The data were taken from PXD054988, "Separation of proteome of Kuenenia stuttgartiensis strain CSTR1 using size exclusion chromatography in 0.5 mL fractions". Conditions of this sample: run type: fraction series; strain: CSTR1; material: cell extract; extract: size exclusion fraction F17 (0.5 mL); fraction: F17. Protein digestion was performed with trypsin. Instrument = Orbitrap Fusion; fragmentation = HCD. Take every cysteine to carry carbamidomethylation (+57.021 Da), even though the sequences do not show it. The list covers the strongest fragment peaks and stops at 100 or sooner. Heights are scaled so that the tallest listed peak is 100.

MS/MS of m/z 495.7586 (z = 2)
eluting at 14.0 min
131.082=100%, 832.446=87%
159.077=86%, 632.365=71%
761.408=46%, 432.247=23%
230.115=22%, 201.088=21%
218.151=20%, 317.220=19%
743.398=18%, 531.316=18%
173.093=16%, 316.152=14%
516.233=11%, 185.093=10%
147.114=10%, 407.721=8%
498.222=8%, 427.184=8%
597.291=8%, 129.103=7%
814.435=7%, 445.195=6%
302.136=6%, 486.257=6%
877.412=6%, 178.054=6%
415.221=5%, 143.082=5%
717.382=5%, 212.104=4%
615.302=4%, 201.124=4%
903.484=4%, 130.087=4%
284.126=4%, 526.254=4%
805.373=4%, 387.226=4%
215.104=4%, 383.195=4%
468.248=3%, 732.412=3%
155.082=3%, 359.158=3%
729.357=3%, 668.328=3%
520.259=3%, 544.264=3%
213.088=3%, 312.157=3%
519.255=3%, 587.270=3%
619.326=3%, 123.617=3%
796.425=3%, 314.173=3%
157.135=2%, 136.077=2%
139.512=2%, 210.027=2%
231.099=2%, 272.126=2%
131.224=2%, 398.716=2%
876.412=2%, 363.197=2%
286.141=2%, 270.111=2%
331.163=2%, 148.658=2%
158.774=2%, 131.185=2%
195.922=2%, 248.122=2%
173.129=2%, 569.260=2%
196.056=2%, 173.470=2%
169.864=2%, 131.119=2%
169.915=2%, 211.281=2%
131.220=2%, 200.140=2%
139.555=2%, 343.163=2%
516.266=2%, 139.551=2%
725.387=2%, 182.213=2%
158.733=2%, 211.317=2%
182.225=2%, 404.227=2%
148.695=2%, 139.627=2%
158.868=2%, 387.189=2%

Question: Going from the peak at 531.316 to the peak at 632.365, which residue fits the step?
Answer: The two peaks differ by 101.049; this matches threonine (T), residue mass 101.048.

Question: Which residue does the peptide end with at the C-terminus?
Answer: Lysine, written K.

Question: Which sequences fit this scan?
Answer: SAAETVDVAK
Posterior probability: 99%

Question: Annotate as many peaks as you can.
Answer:
| m/z | ion |
|---|---|
| 129.10 | y1-H2O |
| 130.09 | y1-NH3 |
| 131.08 | a2 |
| 143.08 | internal AA |
| 147.11 | y1 |
| 159.08 | b2 |
| 173.09 | internal AE-CO |
| 200.14 | y2-H2O |
| 201.09 | internal AE |
| 201.12 | y2-NH3 |
| 212.10 | b3-H2O |
| 213.09 | internal ET-H2O |
| 215.10 | internal VD |
| 218.15 | y2 |
| 230.12 | b3 |
| 231.10 | internal ET |
| 272.13 | internal AAE |
| 284.13 | internal AET-H2O |
| 286.14 | internal DVA |
| 302.14 | internal AET |
| 314.17 | internal VDV |
| 316.15 | internal TVD |
| 317.22 | y3 |
| 331.16 | a4 |
| 359.16 | b4 |
| 407.72 | y8-H2O(2+) |
| 415.22 | y4-NH3 |
| 432.25 | y4 |
| 445.20 | internal ETVD |
| 531.32 | y5 |
| 632.37 | y6 |
| 743.40 | y7-H2O |
| 761.41 | y7 |
| 814.44 | y8-H2O |
| 832.45 | y8 |
| 903.48 | y9 |